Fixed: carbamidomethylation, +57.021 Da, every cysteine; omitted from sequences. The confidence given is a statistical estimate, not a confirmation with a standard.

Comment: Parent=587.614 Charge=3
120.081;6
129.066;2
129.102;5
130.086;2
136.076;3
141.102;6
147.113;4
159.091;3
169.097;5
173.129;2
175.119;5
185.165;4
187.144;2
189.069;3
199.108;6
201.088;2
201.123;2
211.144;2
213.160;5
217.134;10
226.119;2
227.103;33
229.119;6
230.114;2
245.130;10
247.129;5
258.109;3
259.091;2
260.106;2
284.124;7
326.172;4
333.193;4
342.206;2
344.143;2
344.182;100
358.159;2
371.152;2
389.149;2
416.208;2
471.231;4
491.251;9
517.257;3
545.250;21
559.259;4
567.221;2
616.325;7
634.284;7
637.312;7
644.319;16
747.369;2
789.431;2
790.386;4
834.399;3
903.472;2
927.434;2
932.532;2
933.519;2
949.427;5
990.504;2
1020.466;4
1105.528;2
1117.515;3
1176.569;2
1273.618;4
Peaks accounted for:
mz,ion
147.11,y1
333.19,y2
634.28,y5
747.37,y6
834.40,y7
949.43,y8
1020.47,y9
1117.52,y10
559.26,y10^2
416.21,b4
545.25,b5
644.32,b6
927.43,b9
129.10,y1-H2O
130.09,y1-NH3
517.26,a5
616.33,a6
258.11,int GAE
260.11,int MGA
284.12,int PAD
326.17,int EVP
389.15,int MGAE
159.09,imm(W)
Interpretation: RMGAEVPADSLGDEWK (99%)
Modified residues: none
Calculated mass: 1759.8199 Da
Bond coverage: 10 of 15
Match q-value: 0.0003
Stretches of unproven order: R1-A4, G12-E14

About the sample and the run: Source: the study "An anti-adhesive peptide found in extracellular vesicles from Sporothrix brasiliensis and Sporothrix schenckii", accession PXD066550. Sample from Sporothrix sp. Extracellular vesicles were isolated from two sporotrichosis agents, Sporothrix brasiliensis and Sporothrix schenckii, grown on solid medium, and their protein cargo was characterised by label-free proteomics to find shared and species-specific components. Three biological replicates per species were run, mostly in technical duplicate. Proteolysis: trypsin. Setup: Orbitrap Exploris 480, HCD.